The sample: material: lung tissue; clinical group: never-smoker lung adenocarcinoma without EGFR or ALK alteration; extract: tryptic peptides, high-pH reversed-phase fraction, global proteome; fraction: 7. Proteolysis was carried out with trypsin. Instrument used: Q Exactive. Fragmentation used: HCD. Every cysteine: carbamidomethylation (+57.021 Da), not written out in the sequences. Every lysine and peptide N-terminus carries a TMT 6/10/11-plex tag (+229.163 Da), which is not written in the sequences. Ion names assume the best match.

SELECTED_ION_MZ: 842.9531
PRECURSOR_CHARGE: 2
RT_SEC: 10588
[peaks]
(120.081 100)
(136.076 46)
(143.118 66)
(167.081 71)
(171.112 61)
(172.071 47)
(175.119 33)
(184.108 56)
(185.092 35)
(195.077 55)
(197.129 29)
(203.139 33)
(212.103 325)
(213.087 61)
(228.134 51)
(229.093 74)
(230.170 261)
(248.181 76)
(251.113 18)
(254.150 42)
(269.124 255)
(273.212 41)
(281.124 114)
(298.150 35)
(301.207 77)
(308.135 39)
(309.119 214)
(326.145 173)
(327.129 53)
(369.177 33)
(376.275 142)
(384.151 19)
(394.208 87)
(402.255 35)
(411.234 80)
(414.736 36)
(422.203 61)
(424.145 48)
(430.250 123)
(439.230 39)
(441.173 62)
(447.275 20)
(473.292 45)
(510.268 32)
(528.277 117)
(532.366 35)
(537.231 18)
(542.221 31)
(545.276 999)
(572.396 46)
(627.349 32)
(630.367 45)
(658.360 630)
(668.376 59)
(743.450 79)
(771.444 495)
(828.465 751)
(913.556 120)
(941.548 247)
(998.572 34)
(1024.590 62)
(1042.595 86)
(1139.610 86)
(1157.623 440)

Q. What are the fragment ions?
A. {"143.118": "internal LG-CO", "171.112": "internal LG", "172.071": "internal NG", "184.108": "internal PN-CO", "185.092": "internal DP-CO", "203.139": "y2", "212.103": "internal PN", "213.087": "internal DP", "228.134": "internal GGL", "229.093": "internal NGG", "230.170": "cleaved tag", "269.124": "internal PNG", "273.212": "a1", "301.207": "b1", "326.145": "internal PNGG", "327.129": "internal DPN", "384.151": "internal DPNG", "402.255": "a2", "430.250": "b2", "439.230": "internal PNGGL", "528.277": "y6", "545.276": "b3", "630.367": "a4", "658.360": "b4", "743.450": "a5", "771.444": "b5", "828.465": "b6", "913.556": "a7", "941.548": "b7", "1024.590": "b8-H2O", "1042.595": "b8", "1139.610": "b9-H2O", "1157.623": "b9"}

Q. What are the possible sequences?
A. AEDLLGLTDPNGGLA
Confidence in the match: 99%

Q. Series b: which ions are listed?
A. b1, b2, b3, b4, b5, b6, b7, b8 and b9.

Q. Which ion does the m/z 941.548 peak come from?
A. The peak at m/z 941.548 belongs to b7, i.e. the first 7 residues (AEDLLGL), charge 1+.

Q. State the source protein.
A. Tumor necrosis factor receptor type 1-associated DEATH domain protein (TRADD, Q15628), residues 298 to 312.